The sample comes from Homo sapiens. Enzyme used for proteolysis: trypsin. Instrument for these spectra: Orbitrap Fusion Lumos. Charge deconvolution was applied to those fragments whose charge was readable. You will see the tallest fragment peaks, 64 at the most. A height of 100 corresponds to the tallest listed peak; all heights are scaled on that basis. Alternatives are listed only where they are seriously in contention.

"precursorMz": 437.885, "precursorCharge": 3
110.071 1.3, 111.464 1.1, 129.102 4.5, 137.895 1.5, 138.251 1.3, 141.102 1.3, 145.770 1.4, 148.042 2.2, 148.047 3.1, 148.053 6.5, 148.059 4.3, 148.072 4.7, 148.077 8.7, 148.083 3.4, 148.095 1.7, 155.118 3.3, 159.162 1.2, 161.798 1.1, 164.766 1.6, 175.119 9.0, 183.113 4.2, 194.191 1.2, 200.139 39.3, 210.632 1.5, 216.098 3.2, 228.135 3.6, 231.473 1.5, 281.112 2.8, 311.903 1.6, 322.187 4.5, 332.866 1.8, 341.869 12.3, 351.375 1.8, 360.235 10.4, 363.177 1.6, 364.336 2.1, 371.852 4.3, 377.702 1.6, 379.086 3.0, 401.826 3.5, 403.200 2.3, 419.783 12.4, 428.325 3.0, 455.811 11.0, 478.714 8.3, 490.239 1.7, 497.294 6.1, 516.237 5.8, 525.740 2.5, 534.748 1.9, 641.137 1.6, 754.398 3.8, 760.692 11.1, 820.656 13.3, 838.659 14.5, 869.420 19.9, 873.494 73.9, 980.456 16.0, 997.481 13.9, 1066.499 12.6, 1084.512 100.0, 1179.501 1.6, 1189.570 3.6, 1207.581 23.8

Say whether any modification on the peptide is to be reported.
Nope.

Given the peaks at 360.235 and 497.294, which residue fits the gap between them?
The interval measures 137.059 and matches histidine (H), residue mass 137.059.

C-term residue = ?
Lysine, i.e. K.

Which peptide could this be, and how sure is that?
NLSQDQEHGRK (prob. 0.99)

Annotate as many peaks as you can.
110.071 imm. H
129.102 y1-18
200.139 a2
216.098 internal SQ
228.135 b2
360.235 y3
377.702 y6^2
490.239 y8-18^2
497.294 y4
754.398 y6
869.420 y7
980.456 y8-17
997.481 y8
1066.499 y9-18
1084.512 y9

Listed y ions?
y3, y4, y6, y7, y8 and y9.

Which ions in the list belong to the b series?
b2.

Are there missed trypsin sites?
Yes: after R10 (1 in all).